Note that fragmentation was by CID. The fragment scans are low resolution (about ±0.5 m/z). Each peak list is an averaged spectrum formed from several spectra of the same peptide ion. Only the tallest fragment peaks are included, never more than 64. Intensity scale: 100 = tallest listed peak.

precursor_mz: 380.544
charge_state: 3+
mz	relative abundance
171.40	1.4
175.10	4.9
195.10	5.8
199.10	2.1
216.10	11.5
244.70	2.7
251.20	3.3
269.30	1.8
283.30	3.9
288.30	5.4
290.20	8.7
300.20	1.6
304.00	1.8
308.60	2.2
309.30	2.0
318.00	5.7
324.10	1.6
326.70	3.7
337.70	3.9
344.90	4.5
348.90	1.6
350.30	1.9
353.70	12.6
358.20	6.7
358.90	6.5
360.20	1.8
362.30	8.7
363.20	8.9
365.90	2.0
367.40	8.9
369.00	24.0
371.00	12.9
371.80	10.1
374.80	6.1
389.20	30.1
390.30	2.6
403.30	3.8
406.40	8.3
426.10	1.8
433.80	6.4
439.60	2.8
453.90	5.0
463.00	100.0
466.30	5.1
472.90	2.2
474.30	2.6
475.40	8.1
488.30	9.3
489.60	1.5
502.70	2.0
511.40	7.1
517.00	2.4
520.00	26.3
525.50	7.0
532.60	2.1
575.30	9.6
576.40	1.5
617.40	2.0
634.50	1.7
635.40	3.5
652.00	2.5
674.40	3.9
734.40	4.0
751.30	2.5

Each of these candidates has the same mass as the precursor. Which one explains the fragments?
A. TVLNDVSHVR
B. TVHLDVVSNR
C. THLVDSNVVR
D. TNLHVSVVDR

Option D, TNLHVSVVDR. Matched b and y ions per candidate: 3 for A, 7 for B, 6 for C and 20 for D.

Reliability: 99%
Ion assignments:
mz,ion
175.10,y1
290.20,y2
389.20,y3
488.30,y4
575.30,y5
288.30,y5^2+
674.40,y6
337.70,y6^2+
406.40,y7^2+
463.00,y8^2+
520.00,y9^2+
216.10,b2
466.30,b4
283.30,b5^2+
326.70,b6^2+
199.10,b2-NH3
734.40,b7-NH3
367.40,b7-H2O^2+
390.30,y3 iso1
576.40,y5 iso1